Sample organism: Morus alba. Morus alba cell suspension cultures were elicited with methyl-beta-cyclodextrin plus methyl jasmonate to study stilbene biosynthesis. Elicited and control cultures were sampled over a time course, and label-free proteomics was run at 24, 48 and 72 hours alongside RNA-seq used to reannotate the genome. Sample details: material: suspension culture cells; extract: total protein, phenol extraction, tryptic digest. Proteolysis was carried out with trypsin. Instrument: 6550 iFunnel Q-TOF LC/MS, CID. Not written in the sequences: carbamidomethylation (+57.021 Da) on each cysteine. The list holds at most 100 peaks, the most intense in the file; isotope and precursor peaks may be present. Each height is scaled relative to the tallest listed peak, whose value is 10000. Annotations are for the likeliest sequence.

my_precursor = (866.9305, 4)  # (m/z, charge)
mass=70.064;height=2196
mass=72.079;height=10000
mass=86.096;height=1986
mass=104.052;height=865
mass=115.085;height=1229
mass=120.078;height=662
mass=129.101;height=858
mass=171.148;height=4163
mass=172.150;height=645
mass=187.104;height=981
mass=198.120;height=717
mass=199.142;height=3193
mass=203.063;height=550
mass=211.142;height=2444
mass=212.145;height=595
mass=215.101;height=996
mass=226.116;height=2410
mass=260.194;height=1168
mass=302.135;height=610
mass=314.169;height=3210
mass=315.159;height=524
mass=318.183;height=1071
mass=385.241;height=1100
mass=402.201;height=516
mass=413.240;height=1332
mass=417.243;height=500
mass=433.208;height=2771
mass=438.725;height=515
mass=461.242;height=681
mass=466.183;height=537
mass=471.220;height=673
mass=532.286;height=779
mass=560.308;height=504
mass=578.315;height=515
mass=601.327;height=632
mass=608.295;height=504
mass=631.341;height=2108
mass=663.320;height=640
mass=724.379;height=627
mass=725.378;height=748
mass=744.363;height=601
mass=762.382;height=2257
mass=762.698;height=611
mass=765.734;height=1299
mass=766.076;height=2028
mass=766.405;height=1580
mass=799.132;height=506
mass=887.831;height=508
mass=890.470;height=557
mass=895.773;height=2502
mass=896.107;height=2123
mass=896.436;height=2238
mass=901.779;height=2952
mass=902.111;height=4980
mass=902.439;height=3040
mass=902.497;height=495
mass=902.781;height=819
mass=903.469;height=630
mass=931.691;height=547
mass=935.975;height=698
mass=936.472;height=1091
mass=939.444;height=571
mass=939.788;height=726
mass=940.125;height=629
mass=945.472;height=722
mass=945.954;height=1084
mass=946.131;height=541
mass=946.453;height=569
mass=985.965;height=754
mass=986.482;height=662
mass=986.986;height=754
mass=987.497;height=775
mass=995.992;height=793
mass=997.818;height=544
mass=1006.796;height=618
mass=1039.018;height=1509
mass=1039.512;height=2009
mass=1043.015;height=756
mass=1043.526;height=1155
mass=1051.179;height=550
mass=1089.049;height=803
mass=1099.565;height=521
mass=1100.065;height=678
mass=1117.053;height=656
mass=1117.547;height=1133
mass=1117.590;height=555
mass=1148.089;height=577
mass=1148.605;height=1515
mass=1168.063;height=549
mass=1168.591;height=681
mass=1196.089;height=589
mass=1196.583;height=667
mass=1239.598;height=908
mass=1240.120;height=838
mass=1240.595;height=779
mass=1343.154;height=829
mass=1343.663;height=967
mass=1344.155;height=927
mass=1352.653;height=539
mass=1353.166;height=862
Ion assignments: 260.194 (y2), 945.954 (y16(2+)), 1039.018 (y18(2+)), 1117.053 (y20(2+)), 1196.089 (y22(2+)), 1239.598 (y23(2+)), 901.779 (y25(3+)), 945.472 (y26(3+)), 1051.179 (y29(3+)), 199.142 (b2), 314.169 (b3), 413.240 (b4), 560.308 (b5), 631.341 (b6), 762.382 (b7), 129.101 (y1-H2O), 601.327 (y5-H2O), 986.482 (y17-H2O(2+)), 1343.154 (y25-H2O(2+)), 744.363 (b7-H2O), 171.148 (a2), 385.241 (a4), 215.101 (int. VD), 226.116 (int. PQ), 318.183 (int. VFA), 433.208 (int. DVFA), 461.242 (int. VDVF), 471.220 (int. PQSGT), 70.064 (immonium P), 72.079 (immonium V), 86.096 (immonium L/I), 104.052 (immonium M), 120.078 (immonium F), 172.150 (a2 13C), 902.111 (y25(3+) 13C), 902.439 (y25(3+) 13C2), 902.781 (y25(3+) 13C3), 946.453 (y16(2+) 13C), 986.986 (y17-H2O(2+) 13C), 1039.512 (y18(2+) 13C), 1117.547 (y20(2+) 13C), 1196.583 (y22(2+) 13C), 1343.663 (y25-H2O(2+) 13C), 1344.155 (y25-H2O(2+) 13C2)
Assignment: VVDVFAMPQSGTGVSVEAVDHVFQTNMLDMLK - probable
Modifications: none | Molecular formula: C152H242N38O48S3 | Calculated monoisotopic mass: 3463.6826 Da | Intensity explained: 60% | Bonds covered: 12 of 31 | From protein: 26S proteasome non-ATPase regulatory subunit 14 (L484_003377, W9R085) | Neutral mass: 3463.693 Da | Stretches of unproven order: P8-Q9, G11-T12, G13-V14, S15-V16, E17-M30, L31-K32